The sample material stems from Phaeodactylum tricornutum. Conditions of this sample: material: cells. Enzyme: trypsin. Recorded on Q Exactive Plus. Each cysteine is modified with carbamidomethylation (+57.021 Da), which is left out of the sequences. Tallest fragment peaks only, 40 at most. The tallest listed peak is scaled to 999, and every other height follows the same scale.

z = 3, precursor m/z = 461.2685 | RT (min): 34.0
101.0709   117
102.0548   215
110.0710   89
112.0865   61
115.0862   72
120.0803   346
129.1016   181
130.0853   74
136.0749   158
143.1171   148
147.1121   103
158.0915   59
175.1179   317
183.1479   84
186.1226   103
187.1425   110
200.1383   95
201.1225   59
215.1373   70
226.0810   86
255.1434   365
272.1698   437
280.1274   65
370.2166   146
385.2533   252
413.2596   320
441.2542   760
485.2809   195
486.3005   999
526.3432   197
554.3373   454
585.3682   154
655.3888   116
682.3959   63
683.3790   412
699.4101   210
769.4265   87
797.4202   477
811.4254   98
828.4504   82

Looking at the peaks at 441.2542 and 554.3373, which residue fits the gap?
The spacing of 113.0831 matches leucine or isoleucine (L/I), whose residue mass is 113.0841.

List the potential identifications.
RVNALENVTIPR - confident

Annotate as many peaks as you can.
imm(E) 102.0548 | imm(R-NH3) 112.0865 | b2-NH3²⁺ 120.0803 | y1-NH3 158.0915 | y1 175.1179 | internal-TI-CO 187.1425 | internal-VT 201.1225 | internal-TI 215.1373 | y2-NH3 255.1434 | y2 272.1698 | b3 370.2166 | y3 385.2533 | a4 413.2596 | b4 441.2542 | y4 486.3005 | a5 526.3432 | b5 554.3373 | y5 585.3682 | a6 655.3888 | b6 683.3790 | y6 699.4101 | a7 769.4265 | b7 797.4202 | y7-NH3 811.4254 | y7 828.4504